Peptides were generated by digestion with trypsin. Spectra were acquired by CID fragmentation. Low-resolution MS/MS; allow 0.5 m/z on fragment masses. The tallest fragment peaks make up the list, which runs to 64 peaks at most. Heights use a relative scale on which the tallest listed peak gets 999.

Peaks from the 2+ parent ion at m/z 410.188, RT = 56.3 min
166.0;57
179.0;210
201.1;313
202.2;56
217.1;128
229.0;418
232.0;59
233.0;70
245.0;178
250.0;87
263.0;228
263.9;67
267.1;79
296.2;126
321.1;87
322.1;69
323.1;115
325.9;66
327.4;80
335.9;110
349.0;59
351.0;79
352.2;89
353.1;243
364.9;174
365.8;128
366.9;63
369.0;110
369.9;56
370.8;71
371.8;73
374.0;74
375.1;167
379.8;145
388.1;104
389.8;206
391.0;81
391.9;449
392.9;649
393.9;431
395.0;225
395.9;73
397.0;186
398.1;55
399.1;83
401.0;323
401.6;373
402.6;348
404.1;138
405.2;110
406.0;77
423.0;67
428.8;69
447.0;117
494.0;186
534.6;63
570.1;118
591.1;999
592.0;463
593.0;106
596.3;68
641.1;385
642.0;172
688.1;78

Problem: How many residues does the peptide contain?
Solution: It has 7 residues.

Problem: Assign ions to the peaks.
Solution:
179.0  y1
201.1  a2
229.0  b2
232.0  y2-H2O
250.0  y2
397.0  y3
398.1  y3 iso1
401.0  p-H2O 2+
423.0  b4
494.0  y4
570.1  b5
591.1  y5
592.0  y5 iso1
641.1  b6
642.0  b6 iso1

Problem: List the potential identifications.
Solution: DLPPFAC[+57.0215]
Confidence: 0.95

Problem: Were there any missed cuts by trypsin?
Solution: No, none.

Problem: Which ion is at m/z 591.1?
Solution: m/z 591.1 corresponds to y5, i.e. the last 5 residues (PPFAC), charge 1+.